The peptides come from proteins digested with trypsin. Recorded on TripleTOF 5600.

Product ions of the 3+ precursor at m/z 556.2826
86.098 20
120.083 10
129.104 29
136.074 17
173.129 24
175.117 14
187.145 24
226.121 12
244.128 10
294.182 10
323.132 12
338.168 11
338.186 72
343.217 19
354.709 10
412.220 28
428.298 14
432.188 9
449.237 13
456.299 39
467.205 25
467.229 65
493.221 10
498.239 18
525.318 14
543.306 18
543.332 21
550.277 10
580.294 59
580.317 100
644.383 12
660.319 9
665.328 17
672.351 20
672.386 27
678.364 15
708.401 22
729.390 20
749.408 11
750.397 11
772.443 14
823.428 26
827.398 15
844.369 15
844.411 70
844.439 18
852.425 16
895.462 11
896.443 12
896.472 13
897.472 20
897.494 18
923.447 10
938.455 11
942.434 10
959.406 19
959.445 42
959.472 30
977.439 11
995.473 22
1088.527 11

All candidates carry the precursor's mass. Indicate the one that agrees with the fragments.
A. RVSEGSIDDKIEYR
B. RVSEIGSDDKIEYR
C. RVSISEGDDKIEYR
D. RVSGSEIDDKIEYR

RVSISEGDDKIEYR, labeled C. Compare the matched b and y ions: 13 for A, 13 for B, 17 for C and 13 for D.

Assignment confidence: confident
Marked peaks: {"86.10": "L/I immonium", "136.07": "Y immonium", "175.12": "y1", "244.13": "int(DK)", "338.19": "y2", "354.71": "y5++", "412.22": "y6++", "428.30": "a4", "456.30": "b4", "467.23": "y3", "498.24": "y8++", "525.32": "b5-H2O", "543.33": "b5", "550.28": "parent-H2O+++", "580.32": "y4", "665.33": "b12++", "708.40": "y5", "729.39": "b7", "823.43": "y6", "827.40": "b8-NH3", "844.41": "b8", "938.46": "y7", "942.43": "b9-NH3", "959.45": "b9", "995.47": "y8"}